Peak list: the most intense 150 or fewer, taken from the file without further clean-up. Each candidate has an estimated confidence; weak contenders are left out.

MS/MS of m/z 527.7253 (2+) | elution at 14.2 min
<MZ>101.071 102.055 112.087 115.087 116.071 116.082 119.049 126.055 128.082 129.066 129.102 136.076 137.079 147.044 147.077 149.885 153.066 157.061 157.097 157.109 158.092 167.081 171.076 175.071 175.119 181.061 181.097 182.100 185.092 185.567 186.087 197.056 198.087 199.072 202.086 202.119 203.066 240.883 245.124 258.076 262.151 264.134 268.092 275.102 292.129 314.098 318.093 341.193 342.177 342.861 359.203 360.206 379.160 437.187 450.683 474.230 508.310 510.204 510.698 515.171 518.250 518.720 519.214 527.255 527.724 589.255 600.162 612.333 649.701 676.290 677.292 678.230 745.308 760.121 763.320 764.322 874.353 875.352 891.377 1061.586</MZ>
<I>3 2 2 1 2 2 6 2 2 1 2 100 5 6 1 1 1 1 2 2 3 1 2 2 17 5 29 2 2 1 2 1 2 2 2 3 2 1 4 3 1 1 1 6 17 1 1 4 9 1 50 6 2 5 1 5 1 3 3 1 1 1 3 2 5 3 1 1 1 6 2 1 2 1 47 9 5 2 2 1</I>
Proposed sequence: YQSSDDPSR (confidence 99%)
PTMs: none | Calculated mass: 1053.4363 Da | Precursor error: -0.3 ppm | Bond coverage: 8 of 8 | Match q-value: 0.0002 | Protein match: BPTI/Kunitz inhibitor domain-containing protein (Bm18146, A0A4E9FY93) | Residues: 61-69 | Species: Brugia malayi | Residues the ladder does not order: none
Ion assignments: Imm-Y 136.08 | y3 359.20 | y7 763.32 | b2 292.13 | y1 175.12 | y7 iso1 764.32 | y3-NH3 342.18 | y6 676.29 | b2-NH3 275.10 | y3 iso1 360.21 | y4 474.23 | y8-H2O^2+ 437.19 | Imm-Y iso1 137.08 | prec^2+ 527.72 | y8-NH3 874.35 | y3-H2O 341.19 | y2-NH3 245.12 | Imm-Q 101.07 | prec-NH3^2+ 519.21 | y5 589.26 | y1-NH3 158.09 | internal-SS 175.07 | y7-H2O 745.31 | b3 379.16 | y6 iso1 677.29 | internal-PS-CO 157.10 | y8 891.38 | y1-H2O 157.11 | Imm-R-NH3 112.09 | y8-NH3 iso1 875.35 | internal-PS 185.09 | internal-SD 203.07 | internal-SDD 318.09 | b6-H2O 678.23 | prec-H2O^2+ 518.72 | internal-SS-H2O 157.06 | a2 264.13 | internal-SS-CO 147.08 | internal-PS-H2O 167.08 | y2 262.15

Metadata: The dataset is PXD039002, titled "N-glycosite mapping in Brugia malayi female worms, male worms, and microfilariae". Taxon: Brugia malayi. Digestion enzyme: trypsin. Acquisition instrument: Q Exactive.